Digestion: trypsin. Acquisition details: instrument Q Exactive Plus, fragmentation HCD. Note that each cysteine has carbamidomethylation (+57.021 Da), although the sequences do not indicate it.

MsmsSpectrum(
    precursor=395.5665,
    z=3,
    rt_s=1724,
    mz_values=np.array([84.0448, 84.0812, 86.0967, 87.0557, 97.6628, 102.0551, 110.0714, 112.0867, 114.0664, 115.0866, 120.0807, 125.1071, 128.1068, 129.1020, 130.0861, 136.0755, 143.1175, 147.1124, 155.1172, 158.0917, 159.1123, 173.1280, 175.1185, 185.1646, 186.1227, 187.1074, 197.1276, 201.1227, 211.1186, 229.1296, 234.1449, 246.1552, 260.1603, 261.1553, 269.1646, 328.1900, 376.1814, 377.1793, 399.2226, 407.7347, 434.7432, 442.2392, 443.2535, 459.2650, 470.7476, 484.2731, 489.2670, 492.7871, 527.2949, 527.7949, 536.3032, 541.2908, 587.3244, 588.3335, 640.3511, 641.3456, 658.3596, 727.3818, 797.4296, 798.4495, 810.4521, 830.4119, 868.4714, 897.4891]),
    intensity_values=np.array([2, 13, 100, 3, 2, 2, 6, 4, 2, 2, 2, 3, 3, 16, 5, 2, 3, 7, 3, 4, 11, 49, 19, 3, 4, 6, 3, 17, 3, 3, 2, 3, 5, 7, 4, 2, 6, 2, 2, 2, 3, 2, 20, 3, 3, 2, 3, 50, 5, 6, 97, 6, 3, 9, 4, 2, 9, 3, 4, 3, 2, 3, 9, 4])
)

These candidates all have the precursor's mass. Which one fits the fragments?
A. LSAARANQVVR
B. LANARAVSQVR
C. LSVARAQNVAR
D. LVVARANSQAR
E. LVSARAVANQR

Choice C (LSVARAQNVAR).

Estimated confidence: 99%
Peak identities: 84.0448 -> imm Q-NH3, 86.0967 -> imm L/I, 87.0557 -> imm N, 112.0867 -> imm R-NH3, 158.0917 -> y1-NH3, 159.1123 -> int. SV-CO, 173.1280 -> a2, 175.1185 -> y1, 187.1074 -> int. SV, 201.1227 -> b2, 229.1296 -> y2-NH3, 246.1552 -> y2, 399.2226 -> y7-NH3++, 407.7347 -> y7++, 434.7432 -> y8-NH3++, 442.2392 -> y4-NH3, 443.2535 -> y8++, 459.2650 -> y4, 484.2731 -> y9-NH3++, 492.7871 -> y9++, 527.2949 -> y10-H2O++, 527.7949 -> y10-NH3++, 536.3032 -> y10++, 587.3244 -> y5, 658.3596 -> y6, 797.4296 -> y7-NH3, 868.4714 -> y8-NH3